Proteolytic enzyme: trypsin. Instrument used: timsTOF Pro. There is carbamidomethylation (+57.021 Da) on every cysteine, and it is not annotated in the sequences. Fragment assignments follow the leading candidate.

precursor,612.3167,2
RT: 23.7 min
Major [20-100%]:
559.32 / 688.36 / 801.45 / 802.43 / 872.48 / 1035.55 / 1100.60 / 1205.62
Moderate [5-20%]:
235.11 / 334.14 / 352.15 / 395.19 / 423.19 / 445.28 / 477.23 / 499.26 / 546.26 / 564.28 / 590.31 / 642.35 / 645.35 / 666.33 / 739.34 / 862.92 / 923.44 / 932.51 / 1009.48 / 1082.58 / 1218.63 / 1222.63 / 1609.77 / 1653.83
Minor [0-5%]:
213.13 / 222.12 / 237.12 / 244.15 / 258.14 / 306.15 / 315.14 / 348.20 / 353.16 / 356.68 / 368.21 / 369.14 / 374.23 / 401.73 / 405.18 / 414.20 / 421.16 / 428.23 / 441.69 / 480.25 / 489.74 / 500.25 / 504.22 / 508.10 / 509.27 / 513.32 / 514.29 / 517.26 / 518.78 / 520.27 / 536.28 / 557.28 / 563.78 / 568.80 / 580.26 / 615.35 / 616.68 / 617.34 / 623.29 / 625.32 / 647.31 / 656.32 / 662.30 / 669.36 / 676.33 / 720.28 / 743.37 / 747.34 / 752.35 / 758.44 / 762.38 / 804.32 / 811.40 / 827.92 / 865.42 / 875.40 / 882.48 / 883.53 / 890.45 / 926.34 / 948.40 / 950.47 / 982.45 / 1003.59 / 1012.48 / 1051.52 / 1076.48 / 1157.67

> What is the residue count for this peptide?
It contains 11 residues.

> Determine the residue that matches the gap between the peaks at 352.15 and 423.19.
The distance between the peaks is 71.04, which fits the residue mass of alanine (A), 71.04.

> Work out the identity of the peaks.
int YA	235.11
y2-NH3	258.14
b3-H2O	334.14
int YAI	348.20
b3	352.15
a4	395.19
b4-H2O	405.18
int ENAV	414.20
b4	423.19
y8-NH3++	428.23
y4	445.28
int YAIE	477.23
y9-H2O++	509.27
y5	559.32
y10++	568.80
b6-H2O	647.31
y6	688.36
y7	801.45
y8	872.48
y9	1035.55

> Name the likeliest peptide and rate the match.
STYAIENAVQK (confidence 0.99)

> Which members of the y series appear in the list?
y4, y5, y6, y7, y8, y9 and y10.

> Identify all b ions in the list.
b3 and b4.

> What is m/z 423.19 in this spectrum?
The peak at m/z 423.19 comes from b4, that is, the first 4 residues (STYA), charge 1+.

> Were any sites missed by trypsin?
No.